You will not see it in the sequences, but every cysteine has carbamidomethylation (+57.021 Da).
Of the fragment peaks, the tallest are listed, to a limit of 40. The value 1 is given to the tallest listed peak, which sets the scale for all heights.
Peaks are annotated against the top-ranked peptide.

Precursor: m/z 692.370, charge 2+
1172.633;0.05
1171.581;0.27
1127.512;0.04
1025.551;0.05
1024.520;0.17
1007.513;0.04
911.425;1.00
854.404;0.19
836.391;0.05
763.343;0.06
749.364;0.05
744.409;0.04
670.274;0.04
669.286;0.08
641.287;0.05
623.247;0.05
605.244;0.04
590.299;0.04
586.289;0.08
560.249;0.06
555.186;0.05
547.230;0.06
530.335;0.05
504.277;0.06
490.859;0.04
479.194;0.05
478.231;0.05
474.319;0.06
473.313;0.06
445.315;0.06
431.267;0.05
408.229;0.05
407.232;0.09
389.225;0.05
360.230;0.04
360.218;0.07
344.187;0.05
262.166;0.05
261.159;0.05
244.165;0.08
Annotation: 244.165 (y2); 407.232 (y3); 854.404 (y7); 911.425 (y8); 1024.520 (y9); 1171.581 (y10); 586.289 (y10++); 360.230 (b3); 473.313 (b4); 530.335 (b5); 749.364 (y6-H2O); 836.391 (y7-H2O); 445.315 (a4); 261.159 (int. LF); 431.267 (int. LFLG)
Proposed sequence: VLFLGSSCIYPK
Confidence: almost certain
Molecular formula: C65H102N14O17S; Monoisotopic mass: 1382.7268 Da; Matched intensity: 64%; Cleavages seen: 6 of 11; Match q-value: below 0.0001; Taxon: Caulobacter vibrioides; Order taken from the database: V1-L2, S6-I9, P11-K12

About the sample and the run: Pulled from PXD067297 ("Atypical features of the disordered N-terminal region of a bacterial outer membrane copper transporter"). The sample is from Caulobacter vibrioides NA1000. Conditions of this sample: strain: NA1000; medium: PYE. Protease: trypsin. The spectra were recorded on timsTOF Pro.